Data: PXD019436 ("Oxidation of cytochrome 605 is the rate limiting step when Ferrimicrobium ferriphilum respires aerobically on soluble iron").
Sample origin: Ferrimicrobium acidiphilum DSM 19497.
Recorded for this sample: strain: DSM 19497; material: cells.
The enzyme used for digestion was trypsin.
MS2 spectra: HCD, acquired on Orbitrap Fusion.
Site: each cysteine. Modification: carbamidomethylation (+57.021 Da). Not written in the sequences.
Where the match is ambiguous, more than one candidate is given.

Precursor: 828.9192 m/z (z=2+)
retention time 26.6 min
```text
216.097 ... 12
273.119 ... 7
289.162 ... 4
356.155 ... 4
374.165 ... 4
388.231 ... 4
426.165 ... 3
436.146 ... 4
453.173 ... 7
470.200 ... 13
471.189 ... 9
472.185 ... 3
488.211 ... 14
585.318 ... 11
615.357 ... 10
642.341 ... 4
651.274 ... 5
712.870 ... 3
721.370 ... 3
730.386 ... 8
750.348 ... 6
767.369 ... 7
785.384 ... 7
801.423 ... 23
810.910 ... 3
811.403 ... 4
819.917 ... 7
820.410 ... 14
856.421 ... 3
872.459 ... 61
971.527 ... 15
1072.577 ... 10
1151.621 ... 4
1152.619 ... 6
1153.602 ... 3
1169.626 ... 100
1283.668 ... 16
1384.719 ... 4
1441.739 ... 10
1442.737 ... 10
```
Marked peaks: 1169.626 y11, 872.459 y8, 801.423 y7, 1283.668 y12, 971.527 y9, 488.211 b5, 820.410 prec-17(2+), 470.200 b5-18, 216.097 b2, 585.318 y11(2+), 1442.737 y14 isotope, 615.357 y5, 1441.739 y14, 1072.577 y10, 471.189 b5-17, 730.386 y6, 819.917 prec-18(2+), 767.369 b8-18, 785.384 b8, 273.119 b3, 1152.619 y11-18 isotope, 356.155 b4-18, 289.162 y2, 1151.621 y11-18, 388.231 y3, 374.165 b4, 1384.719 y13, 642.341 y12(2+), 856.421 b9, 721.370 y14(2+)
Shortlist:
* SQGTNPTVAADNLVNR, probability 0.99
PTMs: none; Error: +0.7 ppm; Share of listed intensity explained: 91%; Bonds covered: 12 of 15; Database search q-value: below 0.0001; Protein: Lipoprotein LpqB (FEAC_15560, A0A0D8FWJ0); Protein's organism: Ferrimicrobium acidiphilum